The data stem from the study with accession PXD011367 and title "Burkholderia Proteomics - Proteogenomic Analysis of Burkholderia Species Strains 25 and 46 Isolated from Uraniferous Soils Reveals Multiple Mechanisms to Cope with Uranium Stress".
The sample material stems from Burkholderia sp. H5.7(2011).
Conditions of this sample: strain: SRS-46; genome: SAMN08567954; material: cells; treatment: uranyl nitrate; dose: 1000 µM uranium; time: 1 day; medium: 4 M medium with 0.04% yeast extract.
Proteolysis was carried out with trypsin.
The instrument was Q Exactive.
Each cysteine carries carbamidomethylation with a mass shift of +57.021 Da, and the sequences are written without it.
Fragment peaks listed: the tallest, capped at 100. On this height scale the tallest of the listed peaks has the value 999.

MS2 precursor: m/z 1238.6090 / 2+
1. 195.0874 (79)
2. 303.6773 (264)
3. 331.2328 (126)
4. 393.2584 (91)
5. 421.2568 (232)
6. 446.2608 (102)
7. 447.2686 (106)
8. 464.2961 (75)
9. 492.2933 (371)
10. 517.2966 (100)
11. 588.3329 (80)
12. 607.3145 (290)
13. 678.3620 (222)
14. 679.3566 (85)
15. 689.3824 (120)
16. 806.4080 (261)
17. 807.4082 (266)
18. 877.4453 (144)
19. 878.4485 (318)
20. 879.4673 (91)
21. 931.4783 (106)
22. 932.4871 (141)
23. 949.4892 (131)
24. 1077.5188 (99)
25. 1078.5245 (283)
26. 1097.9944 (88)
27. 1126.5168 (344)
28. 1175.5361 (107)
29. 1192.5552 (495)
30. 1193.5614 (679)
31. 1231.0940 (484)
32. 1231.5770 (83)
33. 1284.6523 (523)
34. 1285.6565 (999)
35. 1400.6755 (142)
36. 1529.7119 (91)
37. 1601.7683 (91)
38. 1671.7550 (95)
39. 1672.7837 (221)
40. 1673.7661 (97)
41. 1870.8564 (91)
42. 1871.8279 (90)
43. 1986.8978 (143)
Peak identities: 331.23 -> y(3) +AIK; 446.26 -> y(4) +D; 517.30 -> y(5) +A; 588.33 -> y(6) +A; 689.38 -> y(7) +T; 931.48 -> y(9) +NQ; 1284.65 -> y(13); 421.26 -> b(4); 492.29 -> b(5) +A; 607.31 -> b(6) +D; 678.36 -> b(7) +A; 806.41 -> b(8) +Q; 877.45 -> b(9) +A; 1077.52 -> b(11) +AE; 1192.56 -> b(12) +D; 1175.54 -> b(12)-NH3; 1870.86 -> b(19)-H2O; 1871.83 -> b(19)-NH3; 393.26 -> a(4); 464.30 -> a(5); 807.41 -> b(8) isotope; 1193.56 -> b(12) isotope
Top hit: LLGHADAQAAEDPNAANQTAADAIK 99%
PTMs: none | Molecular formula: C103H166N32O39 | Precursor error: +1.8 ppm | Explained intensity: 52% | Backbone bonds with an ion: 14 of 24 | Precursor neutral mass: 2475.203 Da